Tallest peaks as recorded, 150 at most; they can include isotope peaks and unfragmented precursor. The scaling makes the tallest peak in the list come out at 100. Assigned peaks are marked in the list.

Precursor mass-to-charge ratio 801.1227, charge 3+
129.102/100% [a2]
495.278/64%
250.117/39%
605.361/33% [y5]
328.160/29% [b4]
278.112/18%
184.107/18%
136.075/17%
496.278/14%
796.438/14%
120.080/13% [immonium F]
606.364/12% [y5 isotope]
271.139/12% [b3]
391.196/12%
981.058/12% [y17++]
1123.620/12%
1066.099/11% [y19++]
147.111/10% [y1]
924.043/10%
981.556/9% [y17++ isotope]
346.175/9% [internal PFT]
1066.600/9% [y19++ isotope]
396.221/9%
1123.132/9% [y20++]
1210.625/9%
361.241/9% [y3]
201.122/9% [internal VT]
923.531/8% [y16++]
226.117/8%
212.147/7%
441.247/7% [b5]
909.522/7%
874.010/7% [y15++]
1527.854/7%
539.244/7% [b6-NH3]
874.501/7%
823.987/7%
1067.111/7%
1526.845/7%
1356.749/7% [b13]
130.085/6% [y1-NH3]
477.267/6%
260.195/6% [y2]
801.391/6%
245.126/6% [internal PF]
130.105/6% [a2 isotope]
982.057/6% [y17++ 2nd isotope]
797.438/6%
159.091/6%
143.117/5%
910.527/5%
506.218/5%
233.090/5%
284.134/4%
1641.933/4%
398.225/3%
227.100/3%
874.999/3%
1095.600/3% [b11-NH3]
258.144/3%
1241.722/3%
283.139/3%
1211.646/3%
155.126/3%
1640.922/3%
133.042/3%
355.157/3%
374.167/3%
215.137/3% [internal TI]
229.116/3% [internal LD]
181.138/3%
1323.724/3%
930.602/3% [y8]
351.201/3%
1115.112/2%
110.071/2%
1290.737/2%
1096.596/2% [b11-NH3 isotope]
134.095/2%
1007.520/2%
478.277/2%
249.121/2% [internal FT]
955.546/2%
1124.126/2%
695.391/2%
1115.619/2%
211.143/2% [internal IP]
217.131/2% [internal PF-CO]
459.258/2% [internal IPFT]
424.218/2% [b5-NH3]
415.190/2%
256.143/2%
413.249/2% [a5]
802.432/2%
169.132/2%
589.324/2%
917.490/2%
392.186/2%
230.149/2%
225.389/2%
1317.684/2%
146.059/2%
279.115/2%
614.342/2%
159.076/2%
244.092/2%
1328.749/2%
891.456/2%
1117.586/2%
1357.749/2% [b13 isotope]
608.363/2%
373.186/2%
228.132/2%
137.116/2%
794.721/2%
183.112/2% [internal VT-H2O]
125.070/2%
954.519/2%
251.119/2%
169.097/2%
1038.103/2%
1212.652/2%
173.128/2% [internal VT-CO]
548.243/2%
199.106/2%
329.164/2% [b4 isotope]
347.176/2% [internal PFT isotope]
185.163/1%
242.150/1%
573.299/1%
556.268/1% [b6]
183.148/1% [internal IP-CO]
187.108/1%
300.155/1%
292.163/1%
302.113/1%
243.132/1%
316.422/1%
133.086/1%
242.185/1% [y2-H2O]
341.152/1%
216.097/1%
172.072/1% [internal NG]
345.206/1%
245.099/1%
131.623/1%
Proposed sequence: GVNGLDVTSLRPFDLVIPFTIK (0.99)
Mods: none
Elemental formula: C112H181N27O31
Precursor error: +1.9 ppm
Explained intensity: 45%
Bond coverage: 12 of 21
Organism: Homo sapiens
Observed mass: 2400.346 Da
Residues whose order the peaks leave open: G1-V2, T8-F13, L15-I17, P18-F19

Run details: Origin (species): Homo sapiens. Sample conditions: material: primary proximal tubular epithelial cells; method: SILAC spike-in (heavy reference), Q Exactive. Acquired with HCD fragmentation.